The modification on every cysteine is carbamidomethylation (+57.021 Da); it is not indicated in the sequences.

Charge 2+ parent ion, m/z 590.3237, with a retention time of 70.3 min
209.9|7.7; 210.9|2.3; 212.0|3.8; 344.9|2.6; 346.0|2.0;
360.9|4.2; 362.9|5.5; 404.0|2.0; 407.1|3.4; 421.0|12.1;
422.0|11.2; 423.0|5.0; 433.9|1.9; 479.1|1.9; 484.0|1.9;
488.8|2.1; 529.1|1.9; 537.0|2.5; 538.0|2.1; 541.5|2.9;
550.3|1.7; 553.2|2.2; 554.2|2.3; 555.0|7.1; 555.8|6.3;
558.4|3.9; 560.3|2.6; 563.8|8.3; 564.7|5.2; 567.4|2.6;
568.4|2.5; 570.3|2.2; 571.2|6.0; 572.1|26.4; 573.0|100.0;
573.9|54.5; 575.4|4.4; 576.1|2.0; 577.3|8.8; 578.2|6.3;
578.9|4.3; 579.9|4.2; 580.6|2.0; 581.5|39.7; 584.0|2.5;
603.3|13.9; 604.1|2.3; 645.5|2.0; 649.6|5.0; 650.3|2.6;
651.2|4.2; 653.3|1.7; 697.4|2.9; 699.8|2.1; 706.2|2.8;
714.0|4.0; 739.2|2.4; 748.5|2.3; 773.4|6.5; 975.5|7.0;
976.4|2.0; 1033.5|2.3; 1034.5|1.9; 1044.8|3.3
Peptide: GFSDGLPVFLK - fairly confident
Elemental formula: C57H86N12O15 | Monoisotopic mass: 1178.6336 Da | Error: -0.6 ppm | Intensity explained: 18% | Backbone bonds with an ion: 4 of 10 | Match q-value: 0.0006 | Order taken from the database: G1-F2, S3-D4, G5-L6, P7-L10
Identified fragments: 581.5 p-H2O²⁺; 603.3 y5; 577.3 b6; 975.5 y9; 407.1 b4; 1033.5 b10; 604.1 y5+i; 976.4 y9+i; 1034.5 b10+i

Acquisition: The proteins had been digested by trypsin. Fragmentation was done with CID. Fragment m/z values are accurate only to about 0.5.